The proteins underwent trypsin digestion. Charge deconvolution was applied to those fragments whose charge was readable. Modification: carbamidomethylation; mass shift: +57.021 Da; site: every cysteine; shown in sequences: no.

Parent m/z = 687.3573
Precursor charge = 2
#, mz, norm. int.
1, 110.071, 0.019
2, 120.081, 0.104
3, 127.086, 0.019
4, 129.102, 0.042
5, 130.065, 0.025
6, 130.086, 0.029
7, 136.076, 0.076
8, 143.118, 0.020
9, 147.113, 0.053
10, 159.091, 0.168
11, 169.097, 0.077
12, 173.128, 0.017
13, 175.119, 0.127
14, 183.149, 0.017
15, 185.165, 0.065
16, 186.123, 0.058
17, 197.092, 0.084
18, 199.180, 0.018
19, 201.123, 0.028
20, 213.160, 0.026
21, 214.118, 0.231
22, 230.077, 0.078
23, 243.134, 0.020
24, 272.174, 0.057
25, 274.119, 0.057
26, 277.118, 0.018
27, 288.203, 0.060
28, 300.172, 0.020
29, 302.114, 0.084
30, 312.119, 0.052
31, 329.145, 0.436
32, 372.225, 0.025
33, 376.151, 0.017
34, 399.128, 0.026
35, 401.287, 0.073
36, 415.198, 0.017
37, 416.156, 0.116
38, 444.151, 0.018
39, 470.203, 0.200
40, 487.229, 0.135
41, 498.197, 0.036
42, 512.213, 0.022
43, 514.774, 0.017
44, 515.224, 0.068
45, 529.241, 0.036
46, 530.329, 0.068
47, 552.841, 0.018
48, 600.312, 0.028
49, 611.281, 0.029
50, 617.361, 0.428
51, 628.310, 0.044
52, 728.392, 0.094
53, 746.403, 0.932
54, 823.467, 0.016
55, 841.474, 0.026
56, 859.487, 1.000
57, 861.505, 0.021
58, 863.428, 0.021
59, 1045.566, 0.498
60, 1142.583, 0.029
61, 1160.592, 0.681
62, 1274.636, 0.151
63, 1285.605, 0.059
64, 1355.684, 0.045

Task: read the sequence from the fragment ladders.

The precursor ion (m/z 687.3573, charge 2+) has a neutral mass of 1372.700 Da.

For the y series, read from the C-terminus and start from water plus a proton (19.018):
y1 175.119: +156.101 = R
y2 288.203: +113.084 = L/I
y3 401.287: +113.084 = L/I
y4 530.329: +129.042 = E
y5 617.361: +87.032 = S
y6 746.403: +129.042 = E
y7 859.487: +113.084 = L/I
y8 1045.566: +186.079 = W
y9 1160.592: +115.026 = D
y10 1274.636: +114.044 = N
Step from the last y ion to MH+: 99.07 = V

b ladder (N-terminus first), start = proton (1.007):
b2 214.118: +213.111 = a gap, perhaps G + R, or N + V
b3 329.145: +115.027 = D
b4 515.224: +186.079 = W
b5 628.310: +113.086 = L/I

The matched sequence, VNDWLESEILR, has a theoretical mass of 1372.699 Da. The masses do not tell L from I, so that choice is not read from the ladders.

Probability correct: 0.99
Ions assigned:
159.091: imm(W)
175.119: y_1
186.123: a_2
197.092: b_2-NH3
214.118: b_2
230.077: int(ND)
243.134: int(LE)
272.174: int(WL-CO)
274.119: int(DW-CO)
288.203: y_2
300.172: int(WL)
302.114: int(DW)
312.119: b_3-NH3
329.145: b_3
401.287: y_3
415.198: int(DWL)
416.156: int(NDW)
487.229: a_4
498.197: b_4-NH3
514.774: y_8-NH3(2+)
515.224: b_4
529.241: int(NDWL)
530.329: y_4
600.312: a_5
611.281: b_5-NH3
617.361: y_5
628.310: b_5
728.392: y_6-H2O
746.403: y_6
841.474: y_7-H2O
859.487: y_7
1045.566: y_8
1142.583: y_9-H2O
1160.592: y_9
1274.636: y_10